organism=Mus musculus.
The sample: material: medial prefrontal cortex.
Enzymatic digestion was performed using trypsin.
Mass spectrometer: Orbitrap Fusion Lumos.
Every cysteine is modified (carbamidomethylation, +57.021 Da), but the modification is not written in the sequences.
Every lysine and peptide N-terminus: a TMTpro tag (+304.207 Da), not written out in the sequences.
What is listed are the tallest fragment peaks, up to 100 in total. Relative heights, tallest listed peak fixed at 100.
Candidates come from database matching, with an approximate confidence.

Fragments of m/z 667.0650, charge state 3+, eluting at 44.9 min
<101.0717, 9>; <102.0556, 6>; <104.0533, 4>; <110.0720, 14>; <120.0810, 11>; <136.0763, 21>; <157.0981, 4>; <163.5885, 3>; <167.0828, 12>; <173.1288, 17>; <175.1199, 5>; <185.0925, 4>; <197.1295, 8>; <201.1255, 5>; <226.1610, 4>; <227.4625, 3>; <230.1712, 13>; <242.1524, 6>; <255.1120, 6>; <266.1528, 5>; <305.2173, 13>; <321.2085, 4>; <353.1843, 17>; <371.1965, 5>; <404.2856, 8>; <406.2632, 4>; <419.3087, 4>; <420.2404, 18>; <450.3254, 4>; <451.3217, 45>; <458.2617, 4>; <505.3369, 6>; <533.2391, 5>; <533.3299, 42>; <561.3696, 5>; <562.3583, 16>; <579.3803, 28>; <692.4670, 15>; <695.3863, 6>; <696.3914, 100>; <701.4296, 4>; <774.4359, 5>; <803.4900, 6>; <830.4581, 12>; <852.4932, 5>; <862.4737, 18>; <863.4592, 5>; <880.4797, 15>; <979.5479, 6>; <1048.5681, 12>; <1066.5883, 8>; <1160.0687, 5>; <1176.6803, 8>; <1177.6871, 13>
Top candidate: DIYPSVSLQIQK, near certain
Mods: only the fixed ones
Monoisotopic mass: 1998.1647 Da
Bond coverage: 9 of 11
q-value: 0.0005
Species: Mus musculus
Precursor neutral mass: 1998.173 Da
Fragment ions:
b3: 696.3914
y1: 451.3217
b2: 533.3299
y2: 579.3803
Imm-Y: 136.0763
b1: 420.2404
b5-H2O: 862.4737
int. SL-CO: 173.1288
y2-NH3: 562.3583
y3: 692.4670
b5: 880.4797
cleaved tag: 305.2173
b7-H2O: 1048.5681
int. PS-H2O: 167.0828
Imm-Q: 101.0717
b7: 1066.5883
a2: 505.3369
int. LQ: 242.1524
y4-NH3: 803.4900
b6: 979.5479
int. PSVS: 371.1965
int. SL: 201.1255
y2-H2O: 561.3696
int. PS-CO: 157.0981
y1 2+: 226.1610
int. PS: 185.0925